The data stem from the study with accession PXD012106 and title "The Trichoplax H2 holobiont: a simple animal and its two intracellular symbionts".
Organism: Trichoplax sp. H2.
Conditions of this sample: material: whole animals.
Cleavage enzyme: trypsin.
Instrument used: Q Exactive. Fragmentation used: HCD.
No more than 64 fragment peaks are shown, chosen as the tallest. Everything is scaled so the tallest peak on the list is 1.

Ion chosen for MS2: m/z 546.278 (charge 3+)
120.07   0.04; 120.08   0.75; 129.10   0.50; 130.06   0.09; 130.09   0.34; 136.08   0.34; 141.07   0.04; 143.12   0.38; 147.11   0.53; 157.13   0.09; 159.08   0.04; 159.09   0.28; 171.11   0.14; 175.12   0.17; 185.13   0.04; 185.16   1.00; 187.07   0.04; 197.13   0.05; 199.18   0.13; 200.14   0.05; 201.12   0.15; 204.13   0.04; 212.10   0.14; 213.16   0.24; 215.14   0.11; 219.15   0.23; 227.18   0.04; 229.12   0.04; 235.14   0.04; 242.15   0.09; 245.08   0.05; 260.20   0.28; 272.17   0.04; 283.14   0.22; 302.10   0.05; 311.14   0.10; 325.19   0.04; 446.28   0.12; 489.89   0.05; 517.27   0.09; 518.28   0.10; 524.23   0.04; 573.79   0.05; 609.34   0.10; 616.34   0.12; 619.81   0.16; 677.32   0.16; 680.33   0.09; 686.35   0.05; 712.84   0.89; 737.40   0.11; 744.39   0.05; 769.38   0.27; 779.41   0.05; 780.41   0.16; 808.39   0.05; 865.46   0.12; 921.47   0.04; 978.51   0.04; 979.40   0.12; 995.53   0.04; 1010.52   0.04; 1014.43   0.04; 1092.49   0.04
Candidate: VLADDEEKQYWIK
Conf.: 99%
Other contenders: none
Modified residues: none
Elemental formula: C75H113N17O24
From protein: Lupus La protein (TRIADDRAFT_54211, B3RRE9)
Residues the ladder does not order: D5-K8
Annotation: y1-H2O (129.10), y1-NH3 (130.09), Imm-Y (136.08), y1 (147.11), internal LA-CO (157.13), Imm-W (159.09), internal LA (185.13), a2 (185.16), internal AD (187.07), b2 (213.16), internal DE (245.08), y2 (260.20), internal ADD (302.10), y3 (446.28), y4 (609.34), y9^2 (619.81), y10^2 (677.32), y11^2 (712.84), y5 (737.40), y12^2 (769.38)